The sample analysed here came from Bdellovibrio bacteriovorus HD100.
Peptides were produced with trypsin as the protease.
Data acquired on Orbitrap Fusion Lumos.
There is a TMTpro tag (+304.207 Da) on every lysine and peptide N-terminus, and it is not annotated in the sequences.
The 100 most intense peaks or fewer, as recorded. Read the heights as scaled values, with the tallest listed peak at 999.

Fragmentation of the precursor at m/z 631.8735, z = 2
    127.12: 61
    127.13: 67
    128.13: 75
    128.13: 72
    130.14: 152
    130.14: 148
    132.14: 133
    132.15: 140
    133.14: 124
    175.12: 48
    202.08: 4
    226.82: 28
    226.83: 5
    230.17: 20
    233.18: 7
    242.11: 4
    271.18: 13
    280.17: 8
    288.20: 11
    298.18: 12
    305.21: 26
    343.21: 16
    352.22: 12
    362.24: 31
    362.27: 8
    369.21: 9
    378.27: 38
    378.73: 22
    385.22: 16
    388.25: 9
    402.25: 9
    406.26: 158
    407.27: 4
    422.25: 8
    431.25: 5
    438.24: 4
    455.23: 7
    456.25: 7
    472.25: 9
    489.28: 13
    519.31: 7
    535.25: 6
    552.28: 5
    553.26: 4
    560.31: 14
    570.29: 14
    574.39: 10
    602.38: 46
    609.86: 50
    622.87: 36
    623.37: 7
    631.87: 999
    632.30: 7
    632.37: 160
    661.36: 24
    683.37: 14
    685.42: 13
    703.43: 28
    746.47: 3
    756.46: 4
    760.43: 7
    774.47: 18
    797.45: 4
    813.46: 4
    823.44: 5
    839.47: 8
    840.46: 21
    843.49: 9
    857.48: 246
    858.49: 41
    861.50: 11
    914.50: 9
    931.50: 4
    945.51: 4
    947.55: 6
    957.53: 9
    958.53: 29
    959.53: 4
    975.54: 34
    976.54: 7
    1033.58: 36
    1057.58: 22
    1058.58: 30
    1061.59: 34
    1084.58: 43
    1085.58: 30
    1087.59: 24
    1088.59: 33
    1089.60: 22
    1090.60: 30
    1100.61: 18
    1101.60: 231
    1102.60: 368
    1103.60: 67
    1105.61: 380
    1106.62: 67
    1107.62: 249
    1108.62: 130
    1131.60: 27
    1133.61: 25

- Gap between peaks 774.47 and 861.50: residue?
  They sit 87.03 apart, and that matches serine (S) (residue mass 87.03).

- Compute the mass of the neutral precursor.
  Neutral mass: 1261.732 Da; formula: (m/z − 1.00728) × 2.

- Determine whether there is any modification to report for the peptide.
  No, there is none to report.

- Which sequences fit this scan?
  TPVTASNIR (prob. 99%)

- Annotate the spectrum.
  175.12 -> y(1)+ +R, 288.20 -> y(2)+ +I, 402.25 -> y(3)+ +N, 489.28 -> y(4)+ +S, 560.31 -> y(5)+ +A, 661.36 -> y(6)+ +T, 760.43 -> y(7)+ +V, 857.48 -> y(8)+ +P, 406.26 -> b(1)+ +T, 602.38 -> b(3)+ +PV, 703.43 -> b(4)+ +T, 774.47 -> b(5)+ +A, 861.50 -> b(6)+ +S, 975.54 -> b(7)+ +N, 271.18 -> y(2)-NH3+, 385.22 -> y(3)-NH3+, 472.25 -> y(4)-NH3+, 839.47 -> y(8)-H2O+, 840.46 -> y(8)-NH3+, 685.42 -> b(4)-H2O+, 756.46 -> b(5)-H2O+, 843.49 -> b(6)-H2O+, 957.53 -> b(7)-H2O+, 378.27 -> a(1)+, 574.39 -> a(3)+, 746.47 -> a(5)+, 947.55 -> a(7)+, 622.87 -> precursor-H2O++, 631.87 -> precursor++, 280.17 -> int PVT-H2O, 298.18 -> int PVT, 369.21 -> int PVTA, 456.25 -> int PVTAS, 570.29 -> int PVTASN, 305.21 -> cleaved tag, 127.12 -> tag reporter, 127.13 -> tag reporter, 128.13 -> tag reporter, 128.13 -> tag reporter, 130.14 -> tag reporter, 130.14 -> tag reporter, 132.14 -> tag reporter, 132.15 -> tag reporter, 133.14 -> tag reporter, 407.27 -> b(1)+ 13C, 623.37 -> precursor-H2O++ 13C, 632.37 -> precursor++ 13C, 858.49 -> y(8)+ 13C, 976.54 -> b(7)+ 13C

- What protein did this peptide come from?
  DNA-directed RNA polymerase subunit beta (rpoB, Q6MJ09), residues 14 to 22.

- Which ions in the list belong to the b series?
  b1, b3, b4, b5, b6 and b7.